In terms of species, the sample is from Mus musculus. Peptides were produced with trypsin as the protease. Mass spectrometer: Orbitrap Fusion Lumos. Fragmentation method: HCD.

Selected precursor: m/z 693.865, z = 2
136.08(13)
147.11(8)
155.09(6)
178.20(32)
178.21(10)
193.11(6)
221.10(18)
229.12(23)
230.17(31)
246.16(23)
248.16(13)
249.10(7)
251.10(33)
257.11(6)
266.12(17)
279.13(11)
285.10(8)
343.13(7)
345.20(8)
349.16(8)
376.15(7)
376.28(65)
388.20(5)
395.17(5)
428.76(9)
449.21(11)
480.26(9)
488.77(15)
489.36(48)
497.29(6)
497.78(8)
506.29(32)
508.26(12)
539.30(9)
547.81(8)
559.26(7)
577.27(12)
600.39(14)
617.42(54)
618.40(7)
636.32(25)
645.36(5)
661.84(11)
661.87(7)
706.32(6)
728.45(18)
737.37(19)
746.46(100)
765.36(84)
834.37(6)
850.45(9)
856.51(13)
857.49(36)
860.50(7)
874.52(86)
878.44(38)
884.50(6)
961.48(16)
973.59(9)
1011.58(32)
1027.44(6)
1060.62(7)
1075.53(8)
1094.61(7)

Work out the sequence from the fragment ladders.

The neutral mass is 1385.715 Da for the 2+ precursor at m/z 693.865.

y-ion ladder, read starting at the C-terminus, from H2O plus a proton (19.018):
y1 376.28: +357.26 = K(+229.16)
y2 489.36: +113.08 = L/I
y3 618.40: +129.04 = E
y4 746.46: +128.06 = Q
y5 860.50: +114.04 = N
y6 973.59: +113.09 = L/I
y7 1060.62: +87.03 = S
Spacing between the final y ion and MH+: 326.10 = a stretch of undetermined residues

Sequence with mass gaps: [326.10]SLNQELK(+229.16). Each L may be isoleucine.

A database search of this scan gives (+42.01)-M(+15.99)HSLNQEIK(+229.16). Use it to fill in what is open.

Gap 326.10 -> (+42.01)-M(+15.99)H (326.105)
Its calculated mass is 1385.718 Da, and the precursor gives 1385.715.

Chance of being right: 99%
Peak identities: 230.17 -> whole tag, 376.28 -> y1, 489.36 -> y2, 577.27 -> b5-CH4SO, 600.39 -> y3-H2O, 618.40 -> y3, 728.45 -> y4-H2O, 746.46 -> y4, 834.37 -> b7-CH4SO, 860.50 -> y5, 973.59 -> y6, 1060.62 -> y7